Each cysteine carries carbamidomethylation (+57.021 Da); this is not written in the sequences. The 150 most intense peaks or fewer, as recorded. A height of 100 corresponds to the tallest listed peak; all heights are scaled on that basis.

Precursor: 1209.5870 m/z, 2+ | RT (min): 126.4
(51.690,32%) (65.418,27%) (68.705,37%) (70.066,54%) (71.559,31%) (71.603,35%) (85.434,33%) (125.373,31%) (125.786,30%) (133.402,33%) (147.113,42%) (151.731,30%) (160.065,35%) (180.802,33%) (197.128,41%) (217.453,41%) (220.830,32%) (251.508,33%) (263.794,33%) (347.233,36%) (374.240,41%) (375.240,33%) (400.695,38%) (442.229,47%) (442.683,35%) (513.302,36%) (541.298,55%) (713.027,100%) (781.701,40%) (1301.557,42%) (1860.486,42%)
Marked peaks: 147.113 (y1), 374.240 (y3), 197.128 (b2), 442.229 (b5), 541.298 (b6), 513.302 (a6), 70.066 (imm. P)
Match: VPTSGVFYDQVQADFGGFENLK
Estimated confidence: 0.60
Neutral mass: 2417.159 Da

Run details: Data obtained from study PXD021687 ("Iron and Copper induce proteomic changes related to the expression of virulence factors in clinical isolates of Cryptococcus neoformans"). The biological material was derived from Cryptococcus neoformans VNI. Recorded for this sample: strain: clinical isolate 2807 (VNI); material: cytoplasmic protein extract of yeast cells; medium: minimal medium. For digestion, trypsin was used. Acquired on Q Exactive HF.